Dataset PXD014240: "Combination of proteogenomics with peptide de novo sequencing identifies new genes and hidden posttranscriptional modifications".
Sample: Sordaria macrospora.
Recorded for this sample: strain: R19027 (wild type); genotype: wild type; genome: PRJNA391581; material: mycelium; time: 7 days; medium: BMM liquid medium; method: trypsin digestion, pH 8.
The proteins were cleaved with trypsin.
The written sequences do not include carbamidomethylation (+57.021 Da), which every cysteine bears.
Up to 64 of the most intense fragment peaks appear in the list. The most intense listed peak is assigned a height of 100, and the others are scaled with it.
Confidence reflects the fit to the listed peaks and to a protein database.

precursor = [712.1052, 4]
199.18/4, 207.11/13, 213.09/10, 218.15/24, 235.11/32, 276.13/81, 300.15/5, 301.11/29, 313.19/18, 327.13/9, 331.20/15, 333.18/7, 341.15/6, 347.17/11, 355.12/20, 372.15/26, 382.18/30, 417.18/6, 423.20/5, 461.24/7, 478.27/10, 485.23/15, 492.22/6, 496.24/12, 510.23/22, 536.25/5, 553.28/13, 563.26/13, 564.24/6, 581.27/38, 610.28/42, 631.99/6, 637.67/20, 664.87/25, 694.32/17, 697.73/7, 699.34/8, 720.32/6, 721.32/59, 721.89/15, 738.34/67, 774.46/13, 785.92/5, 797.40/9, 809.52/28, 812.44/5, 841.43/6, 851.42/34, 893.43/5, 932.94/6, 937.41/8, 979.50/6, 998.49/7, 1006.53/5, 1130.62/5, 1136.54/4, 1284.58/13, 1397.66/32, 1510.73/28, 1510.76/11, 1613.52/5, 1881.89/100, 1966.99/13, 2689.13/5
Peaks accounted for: 218.15: y2 +AK, 333.18: y3 +D, 496.24: y4 +Y, 610.28: y5 +N, 738.34: y6 +Q, 851.42: y7 +L, 301.11: b3 +AND, 372.15: b4 +A, 485.23: b5 +I, 1881.89: b17, 720.32: y6-H2O, 721.32: y6-NH3, 355.12: b4-NH3, 932.94: b17-NH3++, 300.15: internal DAI
Proposed sequence: ANDAILAEEKHQGLFEDLLQNYDAK
How sure: 90%
PTMs: none; Calculated mass: 2844.3930 Da; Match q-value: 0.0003; Stretches of unproven order: A1-D3, L6-D17, A24-K25